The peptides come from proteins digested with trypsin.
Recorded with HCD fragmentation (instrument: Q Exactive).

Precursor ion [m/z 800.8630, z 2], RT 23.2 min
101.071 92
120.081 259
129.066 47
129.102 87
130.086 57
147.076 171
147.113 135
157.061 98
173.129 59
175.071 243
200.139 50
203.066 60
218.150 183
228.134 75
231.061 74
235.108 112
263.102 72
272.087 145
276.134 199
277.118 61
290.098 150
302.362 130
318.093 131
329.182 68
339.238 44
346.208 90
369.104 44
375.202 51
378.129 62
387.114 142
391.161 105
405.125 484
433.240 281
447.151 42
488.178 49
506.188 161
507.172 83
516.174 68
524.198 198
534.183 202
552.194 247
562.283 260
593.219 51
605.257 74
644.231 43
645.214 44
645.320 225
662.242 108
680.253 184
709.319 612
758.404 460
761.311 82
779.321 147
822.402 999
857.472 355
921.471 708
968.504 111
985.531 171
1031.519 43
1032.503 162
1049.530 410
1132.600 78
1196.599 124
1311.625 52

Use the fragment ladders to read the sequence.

The precursor is at m/z 800.8630, its charge is 2+, and its neutral mass is 1599.711 Da.

The y series goes from the C-terminus, and its starting value is water plus a proton (19.018):
y1 147.113: +128.095 = K
y2 218.150: +71.037 = A
y3 346.208: +128.058 = Q
y4 433.240: +87.032 = S
y5 562.283: +129.043 = E
y6 709.319: +147.036 = M(+15.99)
y7 822.402: +113.083 = L/I
y8 921.471: +99.069 = V
y9 1049.530: +128.059 = Q
y10 1196.599: +147.069 = F
y11 1311.625: +115.026 = D
Last y ion to whole peptide (MH+): 289.09 = residues not identified by this step

In the b series, reading runs from the N-terminus and begins at a proton (1.007):
b2 175.071: +174.064 = maybe S + S
b3 290.098: +115.027 = D
b4 405.125: +115.027 = D
b5 552.194: +147.069 = F
b6 680.253: +128.059 = Q
b7 779.321: +99.068 = V

Sequence with mass gaps: [gap 174.064]DDFQVLM(ox)ESQAK. L is written for L/I.

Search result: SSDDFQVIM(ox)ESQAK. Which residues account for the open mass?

Gap 174.064 -> SS (174.064)
Whole peptide: calculated 1599.709 Da, measured 1599.711.

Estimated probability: 99%
Annotation: 147.113 [y1+ +K], 218.150 [y2+ +A], 346.208 [y3+ +Q], 433.240 [y4+ +S], 562.283 [y5+ +E], 709.319 [y6+ +M(ox)], 822.402 [y7+ +I], 921.471 [y8+ +V], 1049.530 [y9+ +Q], 1196.599 [y10+ +F], 1311.625 [y11+ +D], 175.071 [b2+ +SS], 290.098 [b3+ +D], 405.125 [b4+ +D], 552.194 [b5+ +F], 680.253 [b6+ +Q], 779.321 [b7+ +V], 129.102 [y1-H2O+], 130.086 [y1-NH3+], 200.139 [y2-H2O+], 329.182 [y3-NH3+], 645.320 [y6-CH4SO+], 758.404 [y7-CH4SO+], 857.472 [y8-CH4SO+], 985.531 [y9-CH4SO+], 1031.519 [y9-H2O+], 1032.503 [y9-NH3+], 1132.600 [y10-CH4SO+], 157.061 [b2-H2O+], 272.087 [b3-H2O+], 387.114 [b4-H2O+], 534.183 [b5-H2O+], 662.242 [b6-H2O+], 761.311 [b7-H2O+], 147.076 [a2+], 524.198 [a5+], 203.066 [int(SD)], 228.134 [int(QV)], 231.061 [int(DD)], 235.108 [int(DF-CO)], 263.102 [int(DF)], 276.134 [int(FQ)], 318.093 [int(SDD)], 375.202 [int(FQV)], 378.129 [int(DDF)], 391.161 [int(DFQ)], 506.188 [int(DDFQ)], 101.071 [imm. Q], 120.081 [imm. F]